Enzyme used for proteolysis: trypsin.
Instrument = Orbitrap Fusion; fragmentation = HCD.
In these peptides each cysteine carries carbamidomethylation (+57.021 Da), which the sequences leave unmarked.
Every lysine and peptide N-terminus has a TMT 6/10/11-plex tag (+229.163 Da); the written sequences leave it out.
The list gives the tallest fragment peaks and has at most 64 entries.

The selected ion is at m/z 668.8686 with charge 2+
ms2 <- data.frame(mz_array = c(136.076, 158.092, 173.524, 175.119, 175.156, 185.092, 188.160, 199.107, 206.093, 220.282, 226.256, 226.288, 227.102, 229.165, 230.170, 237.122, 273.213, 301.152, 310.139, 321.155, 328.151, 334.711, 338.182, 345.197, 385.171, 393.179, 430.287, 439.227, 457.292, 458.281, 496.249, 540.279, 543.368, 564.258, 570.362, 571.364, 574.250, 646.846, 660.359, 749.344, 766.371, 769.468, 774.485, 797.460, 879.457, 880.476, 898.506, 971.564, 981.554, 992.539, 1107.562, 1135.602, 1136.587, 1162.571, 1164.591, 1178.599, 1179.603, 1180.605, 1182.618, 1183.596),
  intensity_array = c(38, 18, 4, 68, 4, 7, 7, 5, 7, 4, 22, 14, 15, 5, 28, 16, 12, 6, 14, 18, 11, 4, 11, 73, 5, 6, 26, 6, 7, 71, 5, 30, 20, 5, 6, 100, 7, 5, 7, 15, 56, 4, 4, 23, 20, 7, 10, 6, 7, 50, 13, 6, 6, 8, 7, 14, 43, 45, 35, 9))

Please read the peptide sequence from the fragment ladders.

The precursor has m/z 668.8686 and charge 2+, which gives a neutral mass of 1335.723 Da.

Here is the y series, read from the C-terminus and starting from water plus a proton (19.018):
y1 175.119: +156.101 = R
y2 338.182: +163.063 = Y
y3 439.227: +101.045 = T
y4 540.279: +101.052 = T
y6 766.371: +226.092 = possibly E + P (order not shown)
y7 879.457: +113.086 = L/I
y8 992.539: +113.082 = L/I
Subtract the last y ion from the whole peptide (MH+): 344.19 = D with the terminal +229.16

b fragments, read from the N-terminus, starting with one proton (1.007):
b1 345.197: +344.190 = D with the terminal +229.16
b2 458.281: +113.084 = L/I
b3 571.364: +113.083 = L/I
b5 797.460: +226.096 = possibly E + P (order not shown)
b6 898.506: +101.046 = T
Difference between MH+ less water and the last b ion: 420.21 = a gap of unknown composition

Result: DLL[226.096]TTYR, incomplete where a mass is shown. L = Leu or Ile.

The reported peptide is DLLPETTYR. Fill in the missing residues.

- PE: calculated 226.095, observed 226.096
The whole peptide comes to 1335.724 Da, against 1335.723 measured.

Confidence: firm, 99%
What each peak is: 136.076 = immonium Y; 158.092 = y1-NH3; 175.119 = y1; 199.107 = internal PE-CO; 227.102 = internal PE; 230.170 = whole tag; 310.139 = internal PET-H2O; 321.155 = y2-NH3; 328.151 = internal PET; 338.182 = y2; 345.197 = b1; 430.287 = a2; 439.227 = y3; 458.281 = b2; 540.279 = y4; 543.368 = a3; 571.364 = b3; 660.359 = precursor-NH3 2+; 749.344 = y6-NH3; 766.371 = y6; 769.468 = a5; 797.460 = b5; 879.457 = y7; 898.506 = b6; 992.539 = y8